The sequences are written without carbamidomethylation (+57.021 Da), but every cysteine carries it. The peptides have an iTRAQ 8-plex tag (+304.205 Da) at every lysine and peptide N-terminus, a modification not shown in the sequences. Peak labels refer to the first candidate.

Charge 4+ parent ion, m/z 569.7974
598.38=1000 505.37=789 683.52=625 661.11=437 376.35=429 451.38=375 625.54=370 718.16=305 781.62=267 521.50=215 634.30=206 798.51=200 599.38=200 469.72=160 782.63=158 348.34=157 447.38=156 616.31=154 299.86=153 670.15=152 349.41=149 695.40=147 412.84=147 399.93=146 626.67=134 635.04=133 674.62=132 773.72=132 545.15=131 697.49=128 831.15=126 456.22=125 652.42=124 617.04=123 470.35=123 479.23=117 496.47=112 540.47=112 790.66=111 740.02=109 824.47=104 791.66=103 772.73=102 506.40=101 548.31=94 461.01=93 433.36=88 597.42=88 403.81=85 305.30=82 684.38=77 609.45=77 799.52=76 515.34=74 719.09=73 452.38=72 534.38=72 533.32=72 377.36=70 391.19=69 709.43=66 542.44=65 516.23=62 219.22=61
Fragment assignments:
  451.38 y1
  598.38 y2
  299.86 y2^2
  697.49 y3
  798.51 y4
  399.93 y4^2
  670.15 y9^2
  376.35 b1
  433.36 b2
  548.31 b3
  695.40 b4
  824.47 b5
  505.37 b7^2
  683.52 b10^2
  740.02 b11^2
  790.66 b12^2
  625.54 y8-H2O^2
  661.11 y9-H2O^2
  496.47 b7-H2O^2
  831.15 b13-H2O^2
  348.34 a1
  377.36 b1 iso1
  452.38 y1 iso1
  599.38 y2 iso1
  799.52 y4 iso1
Best candidate: AGDM(ox)ENAENILTVM(ox)K [almost certain, 99%]
Modifications: oxidation on M4 and oxidation on M14 | Calculated mass: 2275.1649 Da | Mass error: -2.0 ppm | Bond coverage: 12 of 14 | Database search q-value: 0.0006 | Protein: Leucine-rich PPR motif-containing protein, mitochondrial (Lrpprc, F1LM33) | Neutral mass: 2275.160 Da

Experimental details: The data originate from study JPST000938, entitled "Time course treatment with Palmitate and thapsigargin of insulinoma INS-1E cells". The sample was taken from Rattus rattus. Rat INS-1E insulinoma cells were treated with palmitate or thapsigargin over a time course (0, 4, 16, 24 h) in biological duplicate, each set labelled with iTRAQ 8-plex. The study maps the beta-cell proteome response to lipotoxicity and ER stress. Peptides were produced with trypsin as the protease. Precursors were fragmented using CID; instrument: LTQ Orbitrap Velos. MS2 resolution: low (0.5 m/z tolerance).